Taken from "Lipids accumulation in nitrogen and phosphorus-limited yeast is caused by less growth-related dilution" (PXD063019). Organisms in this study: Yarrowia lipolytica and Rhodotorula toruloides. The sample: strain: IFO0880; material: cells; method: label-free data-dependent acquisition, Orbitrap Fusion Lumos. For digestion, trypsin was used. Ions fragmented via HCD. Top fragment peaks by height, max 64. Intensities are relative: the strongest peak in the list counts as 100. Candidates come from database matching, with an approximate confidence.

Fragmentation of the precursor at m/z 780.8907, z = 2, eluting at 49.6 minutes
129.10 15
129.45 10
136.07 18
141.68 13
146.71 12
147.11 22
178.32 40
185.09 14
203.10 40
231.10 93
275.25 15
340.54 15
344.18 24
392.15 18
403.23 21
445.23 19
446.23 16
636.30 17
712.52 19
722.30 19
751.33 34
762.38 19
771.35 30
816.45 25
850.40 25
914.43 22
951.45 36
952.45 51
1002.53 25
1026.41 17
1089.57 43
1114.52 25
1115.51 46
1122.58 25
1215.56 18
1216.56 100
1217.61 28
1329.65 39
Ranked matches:
  SAGGAGASWSQVVGGAAK 0.90
Precursor error: -1.5 ppm
Order not fixed by the main ion series: S1-A5, G6-A7, S10-V13, G15-A17
Assigned peaks:
m/z 147.11: y1+
m/z 403.23: y5+
m/z 816.45: y9+
m/z 1002.53: y10+
m/z 1089.57: y11+
m/z 1217.61: y13+
m/z 1215.56: b14+
m/z 129.10: y1-H2O+